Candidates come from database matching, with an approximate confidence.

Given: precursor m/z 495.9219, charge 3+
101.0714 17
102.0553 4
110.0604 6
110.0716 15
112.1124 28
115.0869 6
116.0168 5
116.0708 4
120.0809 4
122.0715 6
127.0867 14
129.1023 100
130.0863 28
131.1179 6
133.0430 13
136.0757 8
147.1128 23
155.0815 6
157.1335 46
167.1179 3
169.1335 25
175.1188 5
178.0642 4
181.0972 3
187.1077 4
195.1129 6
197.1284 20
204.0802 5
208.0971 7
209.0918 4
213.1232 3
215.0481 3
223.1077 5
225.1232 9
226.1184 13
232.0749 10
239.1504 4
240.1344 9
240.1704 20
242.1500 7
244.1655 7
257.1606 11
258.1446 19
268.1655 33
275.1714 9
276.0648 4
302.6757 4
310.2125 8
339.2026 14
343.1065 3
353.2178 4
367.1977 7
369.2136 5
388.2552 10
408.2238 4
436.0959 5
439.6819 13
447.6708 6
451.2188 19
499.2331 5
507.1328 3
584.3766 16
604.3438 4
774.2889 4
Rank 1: [Delta:H(2)C(2)]-LQAC[Carbamidomethyl]C[Carbamidomethyl]DKPVLQK 90%
Monoisotopic mass: 1484.7480 Da
Error: -2.7 ppm
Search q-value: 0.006
Protein match: Albumin (Alb, P02770)
Position in protein: 299-310
Observed mass: 1484.744 Da
Ions assigned: 101.0714 (imm(Q)); 112.1124 (a1); 129.1023 (y1-H2O); 130.0863 (y1-NH3); 133.0430 (imm(C(cam))); 147.1128 (y1); 240.1704 (a2); 244.1655 (y4(2+)); 257.1606 (y2-H2O); 258.1446 (y2-NH3); 268.1655 (b2); 275.1714 (y2); 310.2125 (internal PVL); 339.2026 (b3); 388.2552 (y3); 436.0959 (internal C[Carbamidomethyl]C[Carbamidomethyl]D); 499.2331 (b4); 507.1328 (internal AC[Carbamidomethyl]C[Carbamidomethyl]D); 584.3766 (y5); 774.2889 (b6)

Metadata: Sample origin: Rattus norvegicus. The study defines the protein composition of scent marks deposited by female rats and compares it with voided urine and clitoral gland extracts to identify the tissue origin of scent proteins. Samples come from Brown Norway and Wistar Han laboratory females and from wild-caught females, and were analysed by label-free quantitative proteomics. The sample: method: nanoLC-MS/MS, data-dependent acquisition, label-free. Proteolysis: trypsin.